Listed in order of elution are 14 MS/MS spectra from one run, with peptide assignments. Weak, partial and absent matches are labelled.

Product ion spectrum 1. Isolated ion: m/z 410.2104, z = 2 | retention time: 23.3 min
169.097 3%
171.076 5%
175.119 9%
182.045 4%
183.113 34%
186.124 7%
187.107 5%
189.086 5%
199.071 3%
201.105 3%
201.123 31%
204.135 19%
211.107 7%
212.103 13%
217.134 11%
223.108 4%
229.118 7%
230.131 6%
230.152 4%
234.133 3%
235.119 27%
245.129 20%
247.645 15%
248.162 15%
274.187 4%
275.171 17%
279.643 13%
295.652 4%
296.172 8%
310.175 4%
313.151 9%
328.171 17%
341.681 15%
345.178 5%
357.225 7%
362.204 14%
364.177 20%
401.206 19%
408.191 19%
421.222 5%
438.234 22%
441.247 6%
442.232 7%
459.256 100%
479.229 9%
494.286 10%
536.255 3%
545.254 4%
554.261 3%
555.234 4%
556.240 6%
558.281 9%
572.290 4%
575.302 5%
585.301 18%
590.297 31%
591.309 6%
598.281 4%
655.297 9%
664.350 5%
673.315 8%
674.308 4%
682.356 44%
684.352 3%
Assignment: HPFYAGK
Confidence: very high
Molecular formula: C40H54N10O9; Error: -1.6 ppm; Protein match: Large ribosomal subunit protein bL31 (rpmE, P58413); Residues: 41-47; Measured neutral mass: 818.406 Da; Specificity: one end was not made by the enzyme
Peak assignments:
  186.124 y2-H2O
  187.107 y2-NH3
  204.135 y2
  211.107 y4-NH3++
  235.119 b2
  275.171 y3
  341.681 y6++
  364.177 b3-H2O
  401.206 prec-H2O++
  408.191 int. PFY
  438.234 y4
  479.229 int. PFYA
  545.254 b4
  585.301 y5
  598.281 b5-H2O
  655.297 b6-H2O
  673.315 b6
  682.356 y6

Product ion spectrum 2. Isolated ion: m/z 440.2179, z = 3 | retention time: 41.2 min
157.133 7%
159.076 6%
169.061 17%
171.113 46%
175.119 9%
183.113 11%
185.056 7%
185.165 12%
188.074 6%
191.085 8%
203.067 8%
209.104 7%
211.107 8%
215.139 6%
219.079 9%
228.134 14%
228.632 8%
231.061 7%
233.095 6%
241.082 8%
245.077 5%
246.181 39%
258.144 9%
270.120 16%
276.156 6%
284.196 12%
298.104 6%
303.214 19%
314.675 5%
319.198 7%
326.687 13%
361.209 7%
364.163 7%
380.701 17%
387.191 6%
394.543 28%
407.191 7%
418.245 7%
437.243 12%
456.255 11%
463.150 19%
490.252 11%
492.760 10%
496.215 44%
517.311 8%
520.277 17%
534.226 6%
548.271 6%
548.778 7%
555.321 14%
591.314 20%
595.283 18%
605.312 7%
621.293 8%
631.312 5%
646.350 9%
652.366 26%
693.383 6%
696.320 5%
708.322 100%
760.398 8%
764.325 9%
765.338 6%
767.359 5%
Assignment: EGEELNEVDKR via the M+1 peak
Confidence: high
Molecular formula: C53H88N16O23; Protein match: diguanylate cyclase (aq_689, O66912); Residues: 13-23; Measured neutral mass: 1317.632 Da (M+1 peak)
Peak assignments:
  159.076 a2
  169.061 b2-H2O
  175.119 y1
  298.104 b3-H2O
  303.214 y2
  314.675 y5-H2O++
  380.701 y6++
  418.245 y3
  437.243 y7++
  492.760 y8-H2O++
  517.311 y4
  646.350 y5
  760.398 y6

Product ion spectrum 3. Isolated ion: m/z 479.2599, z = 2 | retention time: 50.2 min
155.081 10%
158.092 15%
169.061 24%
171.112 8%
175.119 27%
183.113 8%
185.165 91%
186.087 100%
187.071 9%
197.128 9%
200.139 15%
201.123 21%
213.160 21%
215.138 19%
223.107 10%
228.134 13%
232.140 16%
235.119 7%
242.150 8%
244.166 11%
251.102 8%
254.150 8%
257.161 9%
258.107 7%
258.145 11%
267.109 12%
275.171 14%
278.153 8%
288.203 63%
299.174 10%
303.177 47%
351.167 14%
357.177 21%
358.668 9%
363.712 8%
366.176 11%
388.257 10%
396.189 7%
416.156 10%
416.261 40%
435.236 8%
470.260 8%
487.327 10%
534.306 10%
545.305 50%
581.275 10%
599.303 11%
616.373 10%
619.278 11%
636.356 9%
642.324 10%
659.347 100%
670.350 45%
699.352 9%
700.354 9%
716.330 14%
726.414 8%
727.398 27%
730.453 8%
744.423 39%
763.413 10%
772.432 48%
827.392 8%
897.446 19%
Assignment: ANLNEIAGR
Confidence: very high
Molecular formula: C39H68N14O14; Error: +1.4 ppm; Protein match: Argininosuccinate synthase (argG, O67213); Residues: 243-251; Measured neutral mass: 956.505 Da; Specificity: one end was not made by the enzyme
Peak assignments:
  158.092 a2
  169.061 b2-NH3
  175.119 y1
  186.087 b2
  200.139 int. NL-CO
  228.134 int. NL
  232.140 y2
  242.150 int. IAG
  299.174 b3
  303.177 y3
  357.177 int. LNE
  396.189 b4-NH3
  416.261 y4
  470.260 int. LNEI
  545.305 y5
  642.324 y6-NH3
  659.347 y6
  772.432 y7

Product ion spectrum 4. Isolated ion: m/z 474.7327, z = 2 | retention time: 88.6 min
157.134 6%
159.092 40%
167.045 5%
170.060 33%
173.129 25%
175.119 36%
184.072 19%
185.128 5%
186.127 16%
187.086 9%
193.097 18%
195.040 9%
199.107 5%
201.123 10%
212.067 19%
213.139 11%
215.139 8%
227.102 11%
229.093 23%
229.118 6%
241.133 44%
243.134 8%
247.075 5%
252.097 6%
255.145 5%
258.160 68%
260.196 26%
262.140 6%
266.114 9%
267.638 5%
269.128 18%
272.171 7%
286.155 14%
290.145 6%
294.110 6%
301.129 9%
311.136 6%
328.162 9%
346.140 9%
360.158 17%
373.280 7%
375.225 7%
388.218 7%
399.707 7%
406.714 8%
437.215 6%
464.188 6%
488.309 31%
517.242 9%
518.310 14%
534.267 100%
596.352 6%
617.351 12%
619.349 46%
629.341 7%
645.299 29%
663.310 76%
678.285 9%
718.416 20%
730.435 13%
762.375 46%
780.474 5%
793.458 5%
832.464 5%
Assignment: WVEPFDR
Confidence: very high
Molecular formula: C45H61N11O12; Error: +0.8 ppm; Protein match: 3-dehydroquinate synthase homolog (aq_1922, O67751); Residues: 7-13; Measured neutral mass: 947.451 Da; Specificity: one end was not made by the enzyme
Peak assignments:
  159.092 immonium W
  175.119 y1
  199.107 int. EP-CO
  201.123 int. VE-CO
  227.102 int. EP
  229.118 int. VE
  258.160 a2
  267.638 y4++
  286.155 b2
  290.145 y2
  360.158 int. PFD
  437.215 y3
  517.242 y4-NH3
  534.267 y4
  645.299 y5-H2O
  663.310 y5
  762.375 y6

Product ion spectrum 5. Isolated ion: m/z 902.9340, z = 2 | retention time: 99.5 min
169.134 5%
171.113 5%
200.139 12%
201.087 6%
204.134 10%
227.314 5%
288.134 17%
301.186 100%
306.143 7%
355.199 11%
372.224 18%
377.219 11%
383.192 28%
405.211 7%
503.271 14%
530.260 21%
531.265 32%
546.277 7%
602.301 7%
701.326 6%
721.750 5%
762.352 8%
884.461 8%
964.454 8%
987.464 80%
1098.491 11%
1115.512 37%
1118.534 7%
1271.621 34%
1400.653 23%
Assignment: FSAVEGVQPQSEANWR
Confidence: high
Molecular formula: C79H117N23O26; Error: -0.3 ppm; Protein match: Elongation factor G (fusA, O66428); Residues: 110-125; Measured neutral mass: 1803.853 Da; Specificity: one end was not made by the enzyme
Peak assignments:
  171.113 int. AV
  201.087 int. EA
  288.134 b3-H2O
  306.143 b3
  377.219 a4
  405.211 b4
  546.277 y4
  762.352 y6
  987.464 y8
  1098.491 y9-NH3
  1115.512 y9
  1271.621 y11
  1400.653 y12

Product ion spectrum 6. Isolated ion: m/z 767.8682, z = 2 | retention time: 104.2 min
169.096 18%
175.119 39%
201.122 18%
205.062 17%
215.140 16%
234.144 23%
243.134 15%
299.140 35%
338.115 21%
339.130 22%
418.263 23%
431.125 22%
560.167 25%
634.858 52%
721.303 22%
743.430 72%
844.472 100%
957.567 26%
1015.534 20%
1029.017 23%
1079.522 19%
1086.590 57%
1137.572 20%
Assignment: EDGM[Oxidation]EITPEVLASK
Confidence: high
Molecular formula: C64H107N15O26S; Error: -0.9 ppm; Protein match: Large ribosomal subunit protein uL15 (rplO, O67561); Residues: 89-102; Measured neutral mass: 1533.722 Da; Specificity: one end was not made by the enzyme
Peak assignments:
  205.062 int. GM[Oxidation]
  215.140 int. IT
  234.144 y2
  243.134 int. EI
  418.263 y4
  431.125 b4-H2O
  560.167 b5-H2O
  743.430 y7
  844.472 y8
  957.567 y9
  1086.590 y10

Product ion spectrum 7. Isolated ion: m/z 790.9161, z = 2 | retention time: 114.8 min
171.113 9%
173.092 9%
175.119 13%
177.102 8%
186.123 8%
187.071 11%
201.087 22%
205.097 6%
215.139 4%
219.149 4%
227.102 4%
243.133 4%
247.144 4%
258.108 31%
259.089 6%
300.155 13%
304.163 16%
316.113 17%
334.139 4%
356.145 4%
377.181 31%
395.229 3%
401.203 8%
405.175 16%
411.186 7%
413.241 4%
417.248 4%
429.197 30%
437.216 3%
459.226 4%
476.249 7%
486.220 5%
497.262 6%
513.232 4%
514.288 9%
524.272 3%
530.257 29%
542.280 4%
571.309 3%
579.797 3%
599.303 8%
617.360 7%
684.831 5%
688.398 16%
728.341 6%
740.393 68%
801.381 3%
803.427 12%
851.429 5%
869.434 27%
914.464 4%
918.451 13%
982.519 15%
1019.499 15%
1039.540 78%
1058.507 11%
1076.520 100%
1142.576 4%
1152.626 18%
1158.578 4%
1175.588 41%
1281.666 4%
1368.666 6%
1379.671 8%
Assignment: IGEEIGLEPIPEER
Confidence: high
Molecular formula: C69H113N17O25; Error: +5.2 ppm; Protein match: Phosphoglycerate mutase (pgmA, O67797); Residues: 66-79; Measured neutral mass: 1579.818 Da; Specificity: one end was not made by the enzyme
Peak assignments:
  171.113 b2
  175.119 y1
  187.071 int. GE
  215.139 int. EI-CO
  227.102 int. EP
  243.133 int. EI
  300.155 b3
  304.163 y2
  316.113 int. GEE
  356.145 int. PEE
  401.203 a4
  411.186 b4-H2O
  413.241 int. EIGL
  429.197 b4
  513.232 y4-NH3
  514.288 a5
  524.272 b5-H2O
  530.257 y4
  542.280 b5
  571.309 a6
  599.303 b6
  740.393 y6
  851.429 y7-H2O
  869.434 y7
  982.519 y8
  1039.540 y9
  1152.626 y10
  1281.666 y11

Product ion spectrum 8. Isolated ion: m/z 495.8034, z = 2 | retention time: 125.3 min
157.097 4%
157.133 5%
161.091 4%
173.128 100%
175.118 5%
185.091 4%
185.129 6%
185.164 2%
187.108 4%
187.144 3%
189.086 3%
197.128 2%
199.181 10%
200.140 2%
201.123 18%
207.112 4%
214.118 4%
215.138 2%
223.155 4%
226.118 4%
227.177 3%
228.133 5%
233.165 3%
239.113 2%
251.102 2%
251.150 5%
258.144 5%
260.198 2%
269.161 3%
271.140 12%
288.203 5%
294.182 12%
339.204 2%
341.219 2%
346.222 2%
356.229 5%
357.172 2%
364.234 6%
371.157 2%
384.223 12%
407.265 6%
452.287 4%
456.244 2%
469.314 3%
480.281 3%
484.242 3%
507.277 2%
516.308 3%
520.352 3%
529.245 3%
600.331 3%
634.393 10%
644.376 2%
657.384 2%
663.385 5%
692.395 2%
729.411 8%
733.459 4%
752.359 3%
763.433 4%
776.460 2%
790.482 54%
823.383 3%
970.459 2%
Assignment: SLGVNLLFK
Confidence: very high
Molecular formula: C47H79N11O12; Error: +1.3 ppm; Protein match: 4-hydroxy-tetrahydrodipicolinate reductase (dapB, O67061); Residues: 128-136; Measured neutral mass: 989.592 Da; Specificity: one end was not made by the enzyme
Peak assignments:
  157.097 int. GV
  173.128 a2
  199.181 int. LL-CO
  200.140 int. NL-CO
  201.123 b2
  214.118 int. VN
  227.177 int. LL
  228.133 int. NL
  258.144 b3
  271.140 int. GVN
  294.182 y2
  339.204 b4-H2O
  341.219 int. NLL
  384.223 int. LGVN
  407.265 y3
  452.287 y8++
  520.352 y4
  634.393 y5
  733.459 y6
  790.482 y7

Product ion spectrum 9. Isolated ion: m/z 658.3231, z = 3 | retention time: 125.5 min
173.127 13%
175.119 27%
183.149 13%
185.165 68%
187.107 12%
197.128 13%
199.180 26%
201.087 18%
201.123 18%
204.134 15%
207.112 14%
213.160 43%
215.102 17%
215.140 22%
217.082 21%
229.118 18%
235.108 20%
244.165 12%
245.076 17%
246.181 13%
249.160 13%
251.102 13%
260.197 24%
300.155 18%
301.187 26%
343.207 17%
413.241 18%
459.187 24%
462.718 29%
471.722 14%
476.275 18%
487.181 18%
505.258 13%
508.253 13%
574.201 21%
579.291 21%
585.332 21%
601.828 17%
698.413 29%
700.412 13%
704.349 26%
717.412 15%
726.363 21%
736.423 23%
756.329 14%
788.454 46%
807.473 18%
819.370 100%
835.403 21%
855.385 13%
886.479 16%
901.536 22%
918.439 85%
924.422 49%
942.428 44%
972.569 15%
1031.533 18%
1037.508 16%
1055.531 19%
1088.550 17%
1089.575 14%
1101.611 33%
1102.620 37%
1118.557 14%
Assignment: VN[Deamidated]HGVAFESLVDDEDVVK
Confidence: high
Molecular formula: C86H133N21O32; Error: +2.5 ppm; Protein match: Cell division protein FtsA (ftsA, O66808); Residues: 260-277; Measured neutral mass: 1971.947 Da
Peak assignments:
  173.127 y3++
  187.107 a2
  215.102 b2
  246.181 y2
  462.718 b9-H2O++
  471.722 b9++
  508.253 b5
  579.291 b6
  704.349 y6
  726.363 b7
  819.370 y7
  855.385 b8
  918.439 y8
  924.422 b9-H2O
  942.428 b9
  1031.533 y9
  1037.508 b10-H2O
  1055.531 b10
  1118.557 y10

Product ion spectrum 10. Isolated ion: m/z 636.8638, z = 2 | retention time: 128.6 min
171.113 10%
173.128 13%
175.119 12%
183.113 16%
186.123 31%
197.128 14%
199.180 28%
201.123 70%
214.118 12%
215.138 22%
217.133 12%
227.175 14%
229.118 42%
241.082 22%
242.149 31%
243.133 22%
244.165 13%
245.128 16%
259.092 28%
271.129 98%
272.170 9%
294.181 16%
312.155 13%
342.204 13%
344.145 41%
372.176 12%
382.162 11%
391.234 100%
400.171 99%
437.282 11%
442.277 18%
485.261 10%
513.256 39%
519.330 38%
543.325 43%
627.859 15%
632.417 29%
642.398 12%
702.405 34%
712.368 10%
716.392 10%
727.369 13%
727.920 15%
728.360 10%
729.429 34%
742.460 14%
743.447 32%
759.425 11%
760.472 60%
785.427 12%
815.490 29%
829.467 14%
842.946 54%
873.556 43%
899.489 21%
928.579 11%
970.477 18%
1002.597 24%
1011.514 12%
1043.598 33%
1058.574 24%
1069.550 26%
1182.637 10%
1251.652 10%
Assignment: [Formyl]-LEEIQLKPFK
Confidence: high
Molecular formula: C60H97N13O17; Error: +0.4 ppm; Protein match: Pyruvate carboxylase c-terminal domain (pycA, O67484); Residues: 541-550; Measured neutral mass: 1271.713 Da
Peak assignments:
  243.133 a2
  271.129 b2
  294.181 y2
  372.176 a3
  382.162 b3-H2O
  391.234 y3
  400.171 b3
  437.282 y7++
  485.261 a4
  513.256 b4
  519.330 y4
  627.859 prec-H2O++
  632.417 y5
  743.447 y6-NH3
  760.472 y6
  873.556 y7
  1002.597 y8

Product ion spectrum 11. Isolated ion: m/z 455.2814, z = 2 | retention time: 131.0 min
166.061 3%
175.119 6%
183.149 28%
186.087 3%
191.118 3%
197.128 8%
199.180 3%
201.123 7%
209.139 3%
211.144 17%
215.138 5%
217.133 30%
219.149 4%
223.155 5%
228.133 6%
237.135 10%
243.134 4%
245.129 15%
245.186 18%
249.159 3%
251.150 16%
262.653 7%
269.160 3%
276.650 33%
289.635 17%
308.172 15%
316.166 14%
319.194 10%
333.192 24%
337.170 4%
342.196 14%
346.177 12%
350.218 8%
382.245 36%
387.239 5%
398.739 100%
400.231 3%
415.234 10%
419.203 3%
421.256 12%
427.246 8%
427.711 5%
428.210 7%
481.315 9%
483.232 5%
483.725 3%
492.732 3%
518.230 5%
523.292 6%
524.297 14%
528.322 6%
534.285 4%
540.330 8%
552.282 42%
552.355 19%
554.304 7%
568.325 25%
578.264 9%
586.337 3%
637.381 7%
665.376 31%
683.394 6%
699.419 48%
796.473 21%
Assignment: LPFAVHLI
Confidence: very high
Molecular formula: C46H72N10O9; Error: -0.1 ppm; Protein match: ResB-like domain-containing protein (aq_2082, O67856); Residues: 280-287; Measured neutral mass: 908.548 Da; Specificity: one end was not made by the enzyme
Peak assignments:
  183.149 a2
  209.139 int. VH-CO
  211.144 b2
  217.133 int. PF-CO
  223.155 int. HL-CO
  237.135 int. VH
  245.129 int. PF
  245.186 y2
  251.150 int. HL
  308.172 int. AVH
  316.166 int. PFA
  333.192 b6++
  350.218 int. VHL
  382.245 y3
  398.739 y7++
  415.234 int. PFAV
  421.256 int. AVHL
  481.315 y4
  528.322 b5
  552.355 y5
  637.381 a6
  665.376 b6
  699.419 y6
  796.473 y7

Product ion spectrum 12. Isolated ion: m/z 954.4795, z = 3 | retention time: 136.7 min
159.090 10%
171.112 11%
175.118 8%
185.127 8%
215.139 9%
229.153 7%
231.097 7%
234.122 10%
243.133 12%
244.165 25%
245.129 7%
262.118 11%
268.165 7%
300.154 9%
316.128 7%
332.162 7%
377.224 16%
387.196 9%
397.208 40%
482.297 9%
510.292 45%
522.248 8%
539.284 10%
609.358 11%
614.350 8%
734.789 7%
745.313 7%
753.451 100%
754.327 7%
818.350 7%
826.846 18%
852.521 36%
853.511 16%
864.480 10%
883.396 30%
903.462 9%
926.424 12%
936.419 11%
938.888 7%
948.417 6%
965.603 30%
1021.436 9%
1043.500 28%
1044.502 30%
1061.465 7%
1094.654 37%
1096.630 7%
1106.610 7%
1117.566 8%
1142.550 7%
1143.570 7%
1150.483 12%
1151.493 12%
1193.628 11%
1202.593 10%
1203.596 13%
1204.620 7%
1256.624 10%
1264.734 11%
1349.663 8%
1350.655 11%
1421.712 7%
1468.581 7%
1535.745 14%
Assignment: LAM[Oxidation]MEDKWETESGAGLEIVPGIEIPK via the M+2 peak
Confidence: moderate
Competing matches: LAMM[Oxidation]EDKWETESGAGLEIVPGIEIPK via the M+2 peak, very low
Protein match: Cytochrome oxidase d subunit I (cydA, O67370); Residues: 254-279; Measured neutral mass: 2860.417 Da (M+2 peak)
Peak assignments for the leading candidate:
  159.090 immonium W
  185.127 b2
  244.165 y2
  268.165 b3-CH4SO
  300.154 int. GLE
  332.162 b3
  377.224 y7++
  397.208 int. PGIE
  510.292 int. PGIEI
  753.451 y7
  818.350 b7-NH3
  826.846 b15++
  852.521 y8
  883.396 b16++
  965.603 y9
  1021.436 b8
  1094.654 y10
  1150.483 b9
  1151.493 b9 iso1
  1264.734 y12

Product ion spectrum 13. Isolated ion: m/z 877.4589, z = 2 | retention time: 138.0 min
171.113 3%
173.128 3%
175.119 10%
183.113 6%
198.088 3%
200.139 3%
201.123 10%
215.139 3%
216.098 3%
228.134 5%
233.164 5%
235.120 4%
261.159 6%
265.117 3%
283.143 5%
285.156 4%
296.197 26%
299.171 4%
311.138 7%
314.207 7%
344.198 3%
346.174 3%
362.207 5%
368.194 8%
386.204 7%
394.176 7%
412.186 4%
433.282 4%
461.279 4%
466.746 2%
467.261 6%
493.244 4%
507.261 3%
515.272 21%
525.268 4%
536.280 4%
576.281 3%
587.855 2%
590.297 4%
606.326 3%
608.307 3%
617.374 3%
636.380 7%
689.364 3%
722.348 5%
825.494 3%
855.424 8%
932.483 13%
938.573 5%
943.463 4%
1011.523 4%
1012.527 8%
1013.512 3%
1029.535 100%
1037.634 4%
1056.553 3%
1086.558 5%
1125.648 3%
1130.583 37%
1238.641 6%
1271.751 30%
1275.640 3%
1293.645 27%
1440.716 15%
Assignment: VTIFYTPPIGEFVDR
Confidence: very high
Molecular formula: C84H124N18O23; Error: -3.1 ppm; Protein match: Metallophosphoesterase TT1561-like domain-containing protein (aq_1956, O67769); Residues: 177-191; Measured neutral mass: 1752.903 Da; Specificity: one end was not made by the enzyme
Peak assignments:
  171.113 int. IG
  173.128 a2
  175.119 y1
  183.113 b2-H2O
  201.123 b2
  215.139 int. TI
  233.164 int. IF-CO
  261.159 int. IF
  265.117 int. YT
  283.143 int. FY-CO
  296.197 b3-H2O
  311.138 int. FY
  314.207 b3
  344.198 int. TIF-H2O
  362.207 int. TIF
  394.176 int. FYT-H2O
  412.186 int. FYT
  433.282 a4
  461.279 b4
  466.746 y8++
  515.272 y9++
  525.268 int. TIFY
  536.280 y4
  606.326 b5-H2O
  722.348 y6
  932.483 y8
  1011.523 y9-H2O
  1029.535 y9
  1130.583 y10
  1275.640 y11-H2O
  1293.645 y11
  1440.716 y12

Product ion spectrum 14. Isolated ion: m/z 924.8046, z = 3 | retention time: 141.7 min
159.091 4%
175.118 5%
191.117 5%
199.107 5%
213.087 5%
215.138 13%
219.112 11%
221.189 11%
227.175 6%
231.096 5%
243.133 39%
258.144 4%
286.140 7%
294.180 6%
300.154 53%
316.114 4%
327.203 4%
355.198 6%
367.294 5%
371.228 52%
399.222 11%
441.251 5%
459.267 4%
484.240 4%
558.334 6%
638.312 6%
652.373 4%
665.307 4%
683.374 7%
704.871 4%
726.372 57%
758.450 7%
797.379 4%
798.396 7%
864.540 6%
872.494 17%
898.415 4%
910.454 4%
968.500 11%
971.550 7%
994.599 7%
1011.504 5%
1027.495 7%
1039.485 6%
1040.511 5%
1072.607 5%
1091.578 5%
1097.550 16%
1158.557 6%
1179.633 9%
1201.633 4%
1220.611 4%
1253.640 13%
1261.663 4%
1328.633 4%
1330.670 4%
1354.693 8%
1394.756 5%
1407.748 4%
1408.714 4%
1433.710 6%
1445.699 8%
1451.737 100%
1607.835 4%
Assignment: TETITNHMVTEALEETVNSIVNAVR via the M+1 peak
Confidence: high
Molecular formula: C116H195N33O43S; Protein match: Cell shape-determining protein MreB (mreB, O67013); Residues: 244-268; Measured neutral mass: 2771.392 Da (M+1 peak)
Peak assignments:
  175.118 y1
  213.087 b2-H2O
  231.096 b2
  459.267 y4
  558.334 y5
  758.450 y7
  797.379 b7
  872.494 y8
  971.550 y9
  1027.495 b9
  1072.607 y10
  1201.633 y11
  1220.611 y22++
  1328.633 b12
  1330.670 y12

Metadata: This sample is of Aquifex aeolicus origin. Experimental condition: strain: VF5; material: cells; medium: SME mineral medium with thiosulfate under H2/CO2; time: late exponential phase; extract: total protein extract (5% SDS), S-Trap digestion. The enzyme used for digestion was trypsin. Acquired on Q Exactive with HCD.